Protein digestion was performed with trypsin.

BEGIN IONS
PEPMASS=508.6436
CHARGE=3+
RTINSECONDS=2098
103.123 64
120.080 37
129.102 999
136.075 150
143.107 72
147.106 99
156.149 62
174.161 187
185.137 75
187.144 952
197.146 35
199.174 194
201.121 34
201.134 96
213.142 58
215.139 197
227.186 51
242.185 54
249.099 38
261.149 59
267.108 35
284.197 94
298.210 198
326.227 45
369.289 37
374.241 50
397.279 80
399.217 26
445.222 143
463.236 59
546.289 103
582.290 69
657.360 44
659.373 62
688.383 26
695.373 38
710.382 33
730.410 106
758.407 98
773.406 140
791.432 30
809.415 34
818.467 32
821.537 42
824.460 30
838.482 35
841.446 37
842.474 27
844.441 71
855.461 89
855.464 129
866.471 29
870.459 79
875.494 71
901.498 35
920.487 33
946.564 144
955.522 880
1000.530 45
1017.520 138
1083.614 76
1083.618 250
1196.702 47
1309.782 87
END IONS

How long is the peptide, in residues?
Number of residues: 14.

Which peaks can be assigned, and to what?
y1-H2O 129.102 | a2 187.144 | b2 215.139 | y3 374.241 | y5 546.289 | int PQAIGD 582.290 | y6 659.373 | y7 730.410 | y8-NH3 841.446 | y9 955.522 | y10 1083.614 | y11 1196.702 | y12 1309.782

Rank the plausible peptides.
TLIIKPQAIGDLNK (confidence 99%)

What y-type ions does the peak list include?
y3, y5, y6, y7, y9, y10, y11 and y12.

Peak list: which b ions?
b2.

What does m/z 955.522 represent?
m/z 955.522 represents y9, namely the last 9 residues (PQAIGDLNK), charge 1+.

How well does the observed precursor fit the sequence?
Computed m/z 508.6434, giving +0.5 ppm error.